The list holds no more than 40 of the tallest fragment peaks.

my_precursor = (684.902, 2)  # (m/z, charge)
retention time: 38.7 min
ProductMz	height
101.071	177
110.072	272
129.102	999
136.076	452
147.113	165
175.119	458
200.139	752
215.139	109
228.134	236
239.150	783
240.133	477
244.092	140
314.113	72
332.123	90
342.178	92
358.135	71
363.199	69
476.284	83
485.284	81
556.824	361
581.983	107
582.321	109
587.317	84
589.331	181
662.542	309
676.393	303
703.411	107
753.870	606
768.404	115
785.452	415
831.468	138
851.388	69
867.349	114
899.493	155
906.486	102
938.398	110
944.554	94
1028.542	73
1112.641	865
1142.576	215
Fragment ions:
101.07,a1
175.12,y1
200.14,int QV-CO
228.13,int QV
239.15,b2-H2O
240.13,b2-NH3
363.20,y3
476.28,y4
556.82,y10(2+)
589.33,b11-NH3(2+)
676.39,prec-NH3(2+)
703.41,y6
831.47,y7
944.55,y8
1112.64,y10
Peptide call: QKPALQQVLSTR
Probability correct: 0.99
Alternatives: none in contention
Calculated monoisotopic mass: 1367.7885 Da
Share of listed intensity explained: 50%
Taxon: Mus musculus
Neutral mass: 1367.789 Da
Order not shown by the fragments: Q1-K2, P3-A4, Q7-V8, S10-T11

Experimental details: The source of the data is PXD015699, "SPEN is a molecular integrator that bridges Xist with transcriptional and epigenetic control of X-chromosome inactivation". The sample material stems from Mus musculus. Digestion enzyme: trypsin. Acquisition details: instrument Q Exactive HF-X, fragmentation HCD.